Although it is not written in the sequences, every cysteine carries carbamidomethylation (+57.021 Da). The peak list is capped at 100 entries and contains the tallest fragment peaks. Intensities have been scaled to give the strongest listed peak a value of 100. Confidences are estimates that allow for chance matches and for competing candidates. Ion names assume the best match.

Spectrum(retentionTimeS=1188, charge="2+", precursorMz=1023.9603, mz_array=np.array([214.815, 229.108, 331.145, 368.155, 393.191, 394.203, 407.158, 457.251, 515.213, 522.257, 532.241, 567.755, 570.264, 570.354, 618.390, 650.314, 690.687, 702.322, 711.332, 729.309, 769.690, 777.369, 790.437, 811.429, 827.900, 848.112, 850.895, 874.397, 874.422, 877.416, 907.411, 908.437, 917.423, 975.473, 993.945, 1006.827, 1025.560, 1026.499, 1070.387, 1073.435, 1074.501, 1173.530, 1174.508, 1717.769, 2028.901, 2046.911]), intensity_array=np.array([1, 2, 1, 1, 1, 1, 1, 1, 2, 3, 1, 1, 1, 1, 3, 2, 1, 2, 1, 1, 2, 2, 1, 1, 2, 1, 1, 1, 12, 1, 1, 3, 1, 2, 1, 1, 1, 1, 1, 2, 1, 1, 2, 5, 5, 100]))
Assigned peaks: 393.191 is y3 | 457.251 is y4-CH4SO | 729.309 is b7 | 777.369 is y6 | 850.895 is y15-NH3(2+) | 874.422 is y7 | 907.411 is y16-H2O(2+) | 975.473 is y8 | 1717.769 is y15 | 2046.911 is p
Possible sequences:
* SQNPTSNDDLTPQQQM[+15.9949]AR (confidence 0.90)
Intensity explained: 69%
Bonds covered: 6 of 17
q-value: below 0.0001
Protein match: Cytochrome c oxidase assembly protein CtaG (ctaG, A0A0H3CBS6)
Organism: Caulobacter vibrioides
Precursor neutral mass: 2045.906 Da
Residues the ladder does not order: S1-N3, P4-N7, D8-L10, M16-R18

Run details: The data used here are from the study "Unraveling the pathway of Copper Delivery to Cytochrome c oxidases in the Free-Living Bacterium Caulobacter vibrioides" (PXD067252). Source species: Caulobacter vibrioides NA1000. Experimental condition: strain: NA1000; material: whole cells. Protease for the digest: trypsin. MS instrument: timsTOF Pro.